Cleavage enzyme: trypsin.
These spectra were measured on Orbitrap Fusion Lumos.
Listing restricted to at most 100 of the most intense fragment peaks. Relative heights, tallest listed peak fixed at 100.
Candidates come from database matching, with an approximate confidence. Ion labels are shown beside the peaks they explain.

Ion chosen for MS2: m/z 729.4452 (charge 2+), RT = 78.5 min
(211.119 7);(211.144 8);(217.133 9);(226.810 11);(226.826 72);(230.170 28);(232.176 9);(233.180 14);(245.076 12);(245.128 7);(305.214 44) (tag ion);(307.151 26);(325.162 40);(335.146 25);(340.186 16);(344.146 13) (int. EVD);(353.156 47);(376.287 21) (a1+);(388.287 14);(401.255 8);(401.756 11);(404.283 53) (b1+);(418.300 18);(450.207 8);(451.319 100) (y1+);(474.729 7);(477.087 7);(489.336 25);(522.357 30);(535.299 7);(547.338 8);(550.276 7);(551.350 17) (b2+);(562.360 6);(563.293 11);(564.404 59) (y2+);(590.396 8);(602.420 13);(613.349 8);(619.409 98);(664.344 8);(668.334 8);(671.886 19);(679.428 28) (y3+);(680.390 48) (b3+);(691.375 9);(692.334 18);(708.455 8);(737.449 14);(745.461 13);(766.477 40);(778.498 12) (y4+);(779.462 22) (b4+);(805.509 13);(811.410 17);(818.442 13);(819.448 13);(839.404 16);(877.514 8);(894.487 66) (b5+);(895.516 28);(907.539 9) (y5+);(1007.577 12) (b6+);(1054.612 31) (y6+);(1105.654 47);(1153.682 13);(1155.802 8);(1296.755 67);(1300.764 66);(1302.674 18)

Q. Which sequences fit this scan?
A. [+304.2071]-VFEVDLK[+304.2071], 0.99

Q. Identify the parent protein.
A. Large ribosomal subunit protein uL23 (rplW, Q6MJ16), residues 24 to 30.

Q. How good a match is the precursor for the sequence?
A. Theoretical m/z = 729.4466, thus error = -1.9 ppm.

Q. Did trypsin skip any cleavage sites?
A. Missed sites: 0.

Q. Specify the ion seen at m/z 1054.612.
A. The m/z 1054.612 peak is y6+, meaning the last 6 residues (FEVDLK), charge 1+.